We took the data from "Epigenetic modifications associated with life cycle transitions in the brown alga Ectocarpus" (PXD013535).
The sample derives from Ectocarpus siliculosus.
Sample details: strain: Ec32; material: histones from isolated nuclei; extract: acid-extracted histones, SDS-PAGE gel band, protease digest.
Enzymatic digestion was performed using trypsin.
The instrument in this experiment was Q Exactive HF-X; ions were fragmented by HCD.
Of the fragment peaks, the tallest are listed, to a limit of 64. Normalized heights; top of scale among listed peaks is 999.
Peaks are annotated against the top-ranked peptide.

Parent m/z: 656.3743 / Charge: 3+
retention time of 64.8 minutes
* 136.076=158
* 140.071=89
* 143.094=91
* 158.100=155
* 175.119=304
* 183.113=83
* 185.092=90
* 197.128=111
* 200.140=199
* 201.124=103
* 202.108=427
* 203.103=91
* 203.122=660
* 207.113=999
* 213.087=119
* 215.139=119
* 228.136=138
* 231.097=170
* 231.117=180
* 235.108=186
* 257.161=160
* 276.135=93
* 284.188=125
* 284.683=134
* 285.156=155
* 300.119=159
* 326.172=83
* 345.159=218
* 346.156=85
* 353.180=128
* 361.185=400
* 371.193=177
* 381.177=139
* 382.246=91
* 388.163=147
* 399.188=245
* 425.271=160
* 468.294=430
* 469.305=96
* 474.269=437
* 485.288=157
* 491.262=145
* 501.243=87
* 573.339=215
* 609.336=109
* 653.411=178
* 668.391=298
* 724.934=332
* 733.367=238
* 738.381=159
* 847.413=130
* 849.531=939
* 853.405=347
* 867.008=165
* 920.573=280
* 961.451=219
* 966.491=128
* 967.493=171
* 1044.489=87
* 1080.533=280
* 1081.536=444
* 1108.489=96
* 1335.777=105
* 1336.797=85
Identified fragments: 175.12 = y1+, 207.11 = a2+, 228.14 = internal GGI, 235.11 = b2+, 257.16 = y2-NH3+, 285.16 = internal GGGI, 382.25 = internal PVGK, 388.16 = b5-H2O+, 425.27 = y8++, 468.29 = y4+, 501.24 = b6-H2O+, 653.41 = y6+, 668.39 = y14++, 724.93 = y15++, 849.53 = y8+, 867.01 = y19++, 920.57 = y9+, 1335.78 = y14+
Match: SFGGGILGGTSLAPVGKPPVR 90%
Mods: none; Monoisotopic mass: 1966.1000 Da; Error: +0.5 ppm; Intensity explained: 38%; Cleavages seen: 8 of 20; Source protein: RanBP2-type domain-containing protein (Esi_0350_0026, D7FZ07); Location: 173-193
Further peaks fit a co-eluting peptide: ETSVITEVM[Oxidation]NNC[Carbamidomethyl]VLGER (3+, m/z 656.31): 231.10 = b2+, 361.19 = y3+, 474.27 = y4+, 573.34 = y5+, 733.37 = y6+, 847.41 = y7+, 961.45 = y8+, 1108.49 = y9+